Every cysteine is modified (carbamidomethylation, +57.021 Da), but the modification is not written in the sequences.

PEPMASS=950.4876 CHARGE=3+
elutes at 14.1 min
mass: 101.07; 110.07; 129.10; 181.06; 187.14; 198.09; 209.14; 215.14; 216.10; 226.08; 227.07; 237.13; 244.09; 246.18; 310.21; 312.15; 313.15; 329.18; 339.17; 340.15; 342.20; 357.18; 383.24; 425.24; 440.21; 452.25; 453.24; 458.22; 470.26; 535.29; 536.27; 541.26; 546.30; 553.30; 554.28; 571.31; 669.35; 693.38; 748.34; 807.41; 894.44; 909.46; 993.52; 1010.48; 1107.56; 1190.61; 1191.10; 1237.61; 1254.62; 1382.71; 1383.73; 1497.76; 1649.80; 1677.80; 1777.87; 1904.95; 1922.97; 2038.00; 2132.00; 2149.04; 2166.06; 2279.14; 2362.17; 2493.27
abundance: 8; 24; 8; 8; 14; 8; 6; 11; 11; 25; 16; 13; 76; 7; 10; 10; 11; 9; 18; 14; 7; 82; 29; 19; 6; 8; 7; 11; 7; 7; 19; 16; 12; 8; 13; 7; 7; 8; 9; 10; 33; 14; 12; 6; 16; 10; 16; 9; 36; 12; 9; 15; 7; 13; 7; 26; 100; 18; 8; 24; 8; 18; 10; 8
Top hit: QDIITLQDPTNLDKFNVSNFYHVK (prob. 0.99)
Formula: C129H197N33O40
Calculated monoisotopic mass: 2848.4396 Da
Explained intensity: 80%
Cleavages seen: 17 of 23
Observed mass: 2848.441 Da
Residues the ladder does not order: Q1-D2, P9-L12, D13-K14, V23-K24
Labelled peaks:
246.18	y2
383.24	y3
546.30	y4
693.38	y5
807.41	y6
894.44	y7
993.52	y8
1107.56	y9
554.28	y9++
1254.62	y10
1497.76	y12
1922.97	y16
2038.00	y17
2166.06	y18
2279.14	y19
1190.61	y20++
2493.27	y21
244.09	b2
357.18	b3
470.26	b4
571.31	b5
129.10	y1-H2O
1237.61	y10-NH3
2149.04	y18-NH3
2362.17	y20-H2O
226.08	b2-H2O
227.07	b2-NH3
339.17	b3-H2O
340.15	b3-NH3
452.25	b4-H2O
453.24	b4-NH3
553.30	b5-H2O
909.46	b8-H2O
101.07	a1
216.10	a2
329.18	a3
187.14	IT-CO internal
209.14	HV-CO internal
215.14	IT internal
237.13	HV internal
313.15	PTN internal
458.22	TLQD internal
541.26	PTNLD internal
669.35	PTNLDK internal
110.07	immonium H

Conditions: The protease used was trypsin. Recorded on Orbitrap Fusion Lumos.